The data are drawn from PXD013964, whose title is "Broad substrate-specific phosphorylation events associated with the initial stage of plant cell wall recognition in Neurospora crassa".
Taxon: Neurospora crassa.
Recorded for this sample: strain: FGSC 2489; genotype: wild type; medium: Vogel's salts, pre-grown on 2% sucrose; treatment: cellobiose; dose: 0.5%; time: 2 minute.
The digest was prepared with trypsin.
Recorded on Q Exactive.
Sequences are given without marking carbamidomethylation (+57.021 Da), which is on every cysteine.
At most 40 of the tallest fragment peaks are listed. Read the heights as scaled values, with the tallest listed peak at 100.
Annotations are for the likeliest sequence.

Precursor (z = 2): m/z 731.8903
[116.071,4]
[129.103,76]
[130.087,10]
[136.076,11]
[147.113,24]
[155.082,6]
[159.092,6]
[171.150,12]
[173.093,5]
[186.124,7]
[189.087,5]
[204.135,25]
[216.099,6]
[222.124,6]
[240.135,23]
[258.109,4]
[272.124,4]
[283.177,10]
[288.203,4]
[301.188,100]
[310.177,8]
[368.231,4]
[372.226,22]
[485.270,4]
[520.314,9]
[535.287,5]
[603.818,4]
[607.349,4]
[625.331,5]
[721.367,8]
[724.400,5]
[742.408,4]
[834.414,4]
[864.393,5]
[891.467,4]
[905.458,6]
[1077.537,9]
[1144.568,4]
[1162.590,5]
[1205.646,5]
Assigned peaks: y1 147.11, y2 204.14, y3 301.19, y4 372.23, y5 535.29, y6 721.37, y8 891.47, y10 1077.54, y11 1205.65, b7 742.41, b10 1162.59, y1-H2O 129.10, y1-NH3 130.09, y2-H2O 186.12, y3-H2O 283.18, b2-H2O 240.14, b3-H2O 368.23, b6-H2O 625.33, b7-H2O 724.40, b10-H2O 1144.57, int PG 155.08, int GEA 258.11, Imm-Y 136.08, Imm-W 159.09
Peptide matches: {"EKKGEAVWYAPGK": "99%"}
Modifications: none | Elemental formula: C68H103N17O19 | Share of listed intensity explained: 81% | Bonds covered: 9 of 12 | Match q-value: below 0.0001 | Residues the ladder does not order: E1-K2, G4-E5, A6-V7